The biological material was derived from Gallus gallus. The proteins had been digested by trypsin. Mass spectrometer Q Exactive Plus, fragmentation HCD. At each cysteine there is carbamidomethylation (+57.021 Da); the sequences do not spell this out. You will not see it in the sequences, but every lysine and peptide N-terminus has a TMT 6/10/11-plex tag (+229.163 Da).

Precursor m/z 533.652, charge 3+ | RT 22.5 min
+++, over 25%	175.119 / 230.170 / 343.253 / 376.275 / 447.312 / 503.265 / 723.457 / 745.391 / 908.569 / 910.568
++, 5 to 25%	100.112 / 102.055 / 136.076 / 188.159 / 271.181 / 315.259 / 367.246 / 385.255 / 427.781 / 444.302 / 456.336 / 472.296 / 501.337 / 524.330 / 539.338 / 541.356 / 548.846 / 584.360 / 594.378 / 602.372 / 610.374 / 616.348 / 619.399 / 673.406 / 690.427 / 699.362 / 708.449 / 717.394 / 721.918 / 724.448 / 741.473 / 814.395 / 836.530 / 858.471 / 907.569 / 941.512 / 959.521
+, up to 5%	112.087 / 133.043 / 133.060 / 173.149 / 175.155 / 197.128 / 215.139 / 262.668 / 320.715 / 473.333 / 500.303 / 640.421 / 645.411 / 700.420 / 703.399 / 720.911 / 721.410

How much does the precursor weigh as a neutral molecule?
M = (m/z − 1.00728) × 3 = 1597.934 Da.

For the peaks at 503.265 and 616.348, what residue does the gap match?
Gap 113.083: leucine or isoleucine (L/I), residue mass 113.084.

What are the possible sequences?
1. SADLEITVPIRR 0.99

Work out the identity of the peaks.
| m/z | ion |
|---|---|
| 102.055 | imm. E |
| 112.087 | imm. R-NH3 |
| 175.119 | y1 |
| 230.170 | intact tag |
| 262.668 | y4-NH3(2+) |
| 271.181 | y4(2+) |
| 320.715 | y5(2+) |
| 367.246 | PIR internal |
| 427.781 | y7(2+) |
| 444.302 | y3 |
| 503.265 | b3 |
| 524.330 | y4-NH3 |
| 541.356 | y4 |
| 548.846 | y9(2+) |
| 616.348 | b4 |
| 640.421 | y5 |
| 717.394 | a5 |
| 723.457 | y6-H2O |
| 724.448 | y6-NH3 |
| 741.473 | y6 |
| 745.391 | b5 |
| 858.471 | b6 |
| 941.512 | b7-H2O |
| 959.521 | b7 |

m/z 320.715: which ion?
m/z 320.715 is assigned as y5(2+), that is, the last 5 residues (VPIRR), charge 2+.

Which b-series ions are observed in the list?
b3, b4, b5, b6 and b7.

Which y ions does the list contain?
y1, y3, y4, y5, y6, y7 and y9.

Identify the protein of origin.
Phosphoinositide 3-kinase adapter protein 1 (PIK3AP1, Q9DDT2), residues 667 to 678.